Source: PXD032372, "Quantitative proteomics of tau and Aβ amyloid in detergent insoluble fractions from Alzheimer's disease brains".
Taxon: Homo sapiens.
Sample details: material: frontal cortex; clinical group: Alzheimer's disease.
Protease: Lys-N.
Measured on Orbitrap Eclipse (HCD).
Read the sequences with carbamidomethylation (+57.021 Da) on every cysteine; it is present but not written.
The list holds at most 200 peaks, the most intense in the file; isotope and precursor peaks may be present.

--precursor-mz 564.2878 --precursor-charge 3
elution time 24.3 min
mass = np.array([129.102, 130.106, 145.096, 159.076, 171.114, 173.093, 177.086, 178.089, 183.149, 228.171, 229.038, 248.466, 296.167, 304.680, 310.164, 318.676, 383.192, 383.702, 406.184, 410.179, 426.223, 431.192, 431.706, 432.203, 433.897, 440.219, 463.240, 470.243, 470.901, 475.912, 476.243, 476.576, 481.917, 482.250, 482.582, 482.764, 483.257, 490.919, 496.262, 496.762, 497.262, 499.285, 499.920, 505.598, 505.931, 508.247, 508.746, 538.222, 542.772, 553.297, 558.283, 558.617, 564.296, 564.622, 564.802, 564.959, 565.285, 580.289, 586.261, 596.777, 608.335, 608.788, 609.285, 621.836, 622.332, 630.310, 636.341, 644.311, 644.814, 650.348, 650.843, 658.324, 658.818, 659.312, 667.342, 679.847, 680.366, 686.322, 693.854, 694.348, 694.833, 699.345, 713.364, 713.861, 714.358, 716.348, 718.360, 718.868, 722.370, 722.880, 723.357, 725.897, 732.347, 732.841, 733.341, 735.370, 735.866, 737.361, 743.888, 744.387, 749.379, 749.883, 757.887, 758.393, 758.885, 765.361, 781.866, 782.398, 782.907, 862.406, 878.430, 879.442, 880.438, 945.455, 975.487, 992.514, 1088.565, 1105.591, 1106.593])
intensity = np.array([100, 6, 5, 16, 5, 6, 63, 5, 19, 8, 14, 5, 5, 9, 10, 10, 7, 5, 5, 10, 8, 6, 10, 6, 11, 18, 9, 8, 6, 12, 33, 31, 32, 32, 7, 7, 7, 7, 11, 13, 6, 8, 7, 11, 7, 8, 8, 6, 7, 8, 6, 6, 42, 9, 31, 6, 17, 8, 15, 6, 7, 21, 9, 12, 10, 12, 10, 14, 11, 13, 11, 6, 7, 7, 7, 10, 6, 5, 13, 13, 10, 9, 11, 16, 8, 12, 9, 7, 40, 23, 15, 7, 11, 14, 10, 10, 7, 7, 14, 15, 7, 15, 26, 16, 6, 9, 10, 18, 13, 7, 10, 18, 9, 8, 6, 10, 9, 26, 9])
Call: KVAEAHENIIHGSGATG [99%]
Modifications: none; Formula: C71H115N23O25; Mass error: -1.1 ppm; Cleavages seen: 13 of 16; Protein match: Quinone oxidoreductase (CRYZ, Q08257); Position in protein: 307-323; Stretches of unproven order: A3-A5, T16-G17
Peak assignments:
159.08,y2-H2O
177.09,y2
178.09,y2 isotope
228.17,b2
310.16,b6-NH3++
318.68,b6++
383.19,b7++
431.19,y6-H2O
431.71,b8-NH3++
440.22,b8++
496.76,b9++
497.26,b9++ isotope
499.29,b5
553.30,b10++
558.28,precursor-H2O+++
558.62,precursor-H2O+++ isotope
586.26,y7
596.78,y12++
621.84,b11++
636.34,b6
650.35,b12++
693.85,b13++
699.35,y8
713.36,b14-H2O++
713.86,b14-NH3++
714.36,b14-NH3++ isotope
722.37,b14++
732.35,y15++
732.84,y15++ isotope
733.34,y15++ 2nd isotope
749.38,b15-NH3++
757.89,b15++
758.39,b15++ isotope
781.87,y16++
862.41,b8-NH3
879.44,b8
880.44,b8 isotope
975.49,b9-NH3
992.51,b9
1088.57,b10-NH3
1105.59,b10
1106.59,b10 isotope